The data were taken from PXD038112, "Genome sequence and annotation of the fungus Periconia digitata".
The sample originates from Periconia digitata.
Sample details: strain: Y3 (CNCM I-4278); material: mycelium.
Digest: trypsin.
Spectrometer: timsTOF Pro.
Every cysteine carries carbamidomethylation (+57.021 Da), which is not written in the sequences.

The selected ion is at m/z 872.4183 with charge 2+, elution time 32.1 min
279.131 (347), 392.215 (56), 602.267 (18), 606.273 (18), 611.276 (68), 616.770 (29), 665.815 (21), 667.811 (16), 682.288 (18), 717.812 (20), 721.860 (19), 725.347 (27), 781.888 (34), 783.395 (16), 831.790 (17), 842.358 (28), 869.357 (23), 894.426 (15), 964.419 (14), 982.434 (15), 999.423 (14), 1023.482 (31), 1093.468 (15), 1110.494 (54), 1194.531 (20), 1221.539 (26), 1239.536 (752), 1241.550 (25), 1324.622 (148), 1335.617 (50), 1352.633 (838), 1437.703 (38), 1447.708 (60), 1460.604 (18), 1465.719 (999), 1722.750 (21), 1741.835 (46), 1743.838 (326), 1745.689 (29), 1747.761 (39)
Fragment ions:
- y2, 279.131
- y3, 392.215
- b11-H2O++, 611.276
- b12-H2O++, 667.811
- b14++, 781.888
- b8, 894.426
- b9, 1023.482
- b10-NH3, 1093.468
- b10, 1110.494
- b11-H2O, 1221.539
- b11, 1239.536
- a12, 1324.622
- b12-NH3, 1335.617
- b12, 1352.633
- b13-H2O, 1447.708
- b13, 1465.719
- precursor, 1743.838
Proposed peptide: EILQHDGTESEIIPY (confidence 0.99)
Mods: none; Chemical formula: C77H118N18O28; Calculated mass: 1742.8363 Da; Explained intensity: 88%; Bonds covered: 7 of 14; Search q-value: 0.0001; From protein: TATA-binding protein interacting (TIP20) domain-containing protein (PDIGIT_LOCUS14355, A0A9W4UUV6); Position in protein: 1023-1037; Protein's organism: Periconia digitata; Measured neutral mass: 1742.822 Da; Cleavage: one end was not made by the enzyme